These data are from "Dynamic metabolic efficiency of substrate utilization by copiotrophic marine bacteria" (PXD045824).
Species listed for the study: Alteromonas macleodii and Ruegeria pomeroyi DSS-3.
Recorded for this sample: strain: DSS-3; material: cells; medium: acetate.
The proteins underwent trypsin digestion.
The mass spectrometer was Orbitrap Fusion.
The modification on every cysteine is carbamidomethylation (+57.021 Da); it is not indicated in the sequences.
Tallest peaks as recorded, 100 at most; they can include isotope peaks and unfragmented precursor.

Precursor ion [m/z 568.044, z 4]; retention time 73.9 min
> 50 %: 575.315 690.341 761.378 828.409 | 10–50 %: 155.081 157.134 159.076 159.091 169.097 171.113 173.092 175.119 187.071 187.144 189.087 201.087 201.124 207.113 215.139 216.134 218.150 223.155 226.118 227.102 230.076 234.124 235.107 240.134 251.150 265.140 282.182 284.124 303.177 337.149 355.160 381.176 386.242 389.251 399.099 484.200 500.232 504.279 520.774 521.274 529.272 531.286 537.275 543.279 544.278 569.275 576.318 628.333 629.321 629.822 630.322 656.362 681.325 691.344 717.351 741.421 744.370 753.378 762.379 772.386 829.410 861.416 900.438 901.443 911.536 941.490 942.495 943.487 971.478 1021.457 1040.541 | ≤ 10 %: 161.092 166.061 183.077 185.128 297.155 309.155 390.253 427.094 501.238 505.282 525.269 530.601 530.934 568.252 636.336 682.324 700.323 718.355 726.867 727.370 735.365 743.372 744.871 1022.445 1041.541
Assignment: EATAELEKAKDAEAALKPGPET
Match confidence: probable, 90%
Molecular formula: C97H161N25O37
Bonds covered: 6 of 21
Protein: Sec-independent protein translocase protein TatB (tatB, Q5LQ14)
Species: Ruegeria pomeroyi
Neutral mass: 2268.147 Da
Peak assignments:
173.092	a2+
183.077	b2-H2O+
201.087	b2+
284.124	b3-H2O+
355.160	b4-H2O+
484.200	b5-H2O+
500.232	y5+
501.238	y5+ isotope
628.333	y6+
629.321	b12++
629.822	b12++ isotope
630.322	b12++ 2nd isotope
741.421	y7+
943.487	b9+
Apparently also in the isolation window: KVEADLDGLADADTIR (3+), giving y1+ 175.119, y3+ 389.251, y4+ 504.279, b5+ 543.279, y5+ 575.315, b6+ 656.362, y6+ 690.341, y7+ 761.378, b8+ 828.409, b9+ 941.490